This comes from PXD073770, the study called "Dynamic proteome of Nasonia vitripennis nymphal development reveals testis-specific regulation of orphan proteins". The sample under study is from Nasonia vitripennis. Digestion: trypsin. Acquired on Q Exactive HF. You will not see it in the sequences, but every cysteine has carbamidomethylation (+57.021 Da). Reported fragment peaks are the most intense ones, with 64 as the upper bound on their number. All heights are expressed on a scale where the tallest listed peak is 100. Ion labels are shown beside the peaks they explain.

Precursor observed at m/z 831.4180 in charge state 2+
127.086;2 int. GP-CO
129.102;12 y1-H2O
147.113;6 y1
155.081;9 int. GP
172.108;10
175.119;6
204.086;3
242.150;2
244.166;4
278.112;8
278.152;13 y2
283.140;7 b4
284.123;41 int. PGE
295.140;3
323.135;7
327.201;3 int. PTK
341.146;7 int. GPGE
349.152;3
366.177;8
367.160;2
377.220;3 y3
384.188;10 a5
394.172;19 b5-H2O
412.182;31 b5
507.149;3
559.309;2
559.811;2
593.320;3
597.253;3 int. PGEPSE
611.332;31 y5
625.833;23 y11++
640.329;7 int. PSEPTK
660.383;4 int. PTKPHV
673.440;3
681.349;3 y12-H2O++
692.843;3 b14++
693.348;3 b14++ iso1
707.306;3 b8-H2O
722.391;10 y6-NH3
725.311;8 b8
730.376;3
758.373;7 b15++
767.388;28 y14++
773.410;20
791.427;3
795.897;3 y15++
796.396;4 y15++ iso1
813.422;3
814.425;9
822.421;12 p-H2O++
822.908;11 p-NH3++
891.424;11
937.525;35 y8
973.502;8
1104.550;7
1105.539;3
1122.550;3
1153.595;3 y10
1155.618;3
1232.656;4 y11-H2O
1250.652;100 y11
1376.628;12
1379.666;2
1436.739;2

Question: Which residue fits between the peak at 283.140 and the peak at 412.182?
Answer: It works out to 129.042, which fits glutamate (E) (residue mass 129.043).

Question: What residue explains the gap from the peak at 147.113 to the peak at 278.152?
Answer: Gap: 131.039 | Match: methionine (M) | Residue mass: 131.040

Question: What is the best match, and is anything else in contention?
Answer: AGPGEPSEPTKPHVMK (99%)